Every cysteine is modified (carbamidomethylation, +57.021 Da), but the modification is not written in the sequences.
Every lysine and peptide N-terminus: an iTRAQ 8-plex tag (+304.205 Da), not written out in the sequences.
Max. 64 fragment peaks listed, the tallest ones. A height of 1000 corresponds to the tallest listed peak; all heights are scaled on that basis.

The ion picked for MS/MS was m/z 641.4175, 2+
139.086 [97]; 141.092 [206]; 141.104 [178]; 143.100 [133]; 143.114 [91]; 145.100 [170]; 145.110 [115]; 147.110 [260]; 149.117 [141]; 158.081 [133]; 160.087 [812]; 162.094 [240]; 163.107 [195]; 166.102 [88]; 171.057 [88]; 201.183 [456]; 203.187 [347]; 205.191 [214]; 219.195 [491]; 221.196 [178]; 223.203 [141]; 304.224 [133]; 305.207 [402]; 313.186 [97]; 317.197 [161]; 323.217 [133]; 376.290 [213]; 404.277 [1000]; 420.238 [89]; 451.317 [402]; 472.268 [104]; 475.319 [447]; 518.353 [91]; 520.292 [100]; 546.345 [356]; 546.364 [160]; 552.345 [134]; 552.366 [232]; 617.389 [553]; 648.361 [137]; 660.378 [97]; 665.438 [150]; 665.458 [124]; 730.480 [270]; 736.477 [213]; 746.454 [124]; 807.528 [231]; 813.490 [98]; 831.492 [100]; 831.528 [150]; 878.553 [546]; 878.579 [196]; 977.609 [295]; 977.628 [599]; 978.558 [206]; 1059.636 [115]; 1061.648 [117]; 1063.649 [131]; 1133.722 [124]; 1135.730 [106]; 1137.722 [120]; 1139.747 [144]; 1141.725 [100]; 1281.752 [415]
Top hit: VAAALTK 85% / VAAAITK 10%
Monoisotopic mass: 1280.8277 Da; Precursor error: -5.7 ppm; Share of listed intensity explained: 32%; Backbone bonds with an ion: 6 of 6; Order not fixed by the main ion series: none
Interpreted peaks for the first candidate: 451.32 -> y1 | 552.37 -> y2 | 665.46 -> y3 | 736.48 -> y4 | 807.53 -> y5 | 878.55 -> y6 | 404.28 -> b1 | 475.32 -> b2 | 546.36 -> b3 | 617.39 -> b4 | 730.48 -> b5 | 831.53 -> b6 | 376.29 -> a1 | 518.35 -> a3

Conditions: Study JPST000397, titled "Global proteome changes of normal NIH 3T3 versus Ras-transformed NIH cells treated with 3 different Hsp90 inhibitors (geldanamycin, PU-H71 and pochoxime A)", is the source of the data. Sampled organism(s): Mus musculus. Recorded for this sample: material: cultured fibroblast cells; time: 24 h treatment; medium: DMEM with 10% fetal bovine serum; mixed in run: normal NIH-3T3 and Ras-transformed NIH-3T3 cells treated with vehicle (DMSO), geldanamycin, PU-H71 or pochoxime A. Digestion was done with trypsin. The mass spectrometer used for acquisition was TripleTOF 5600.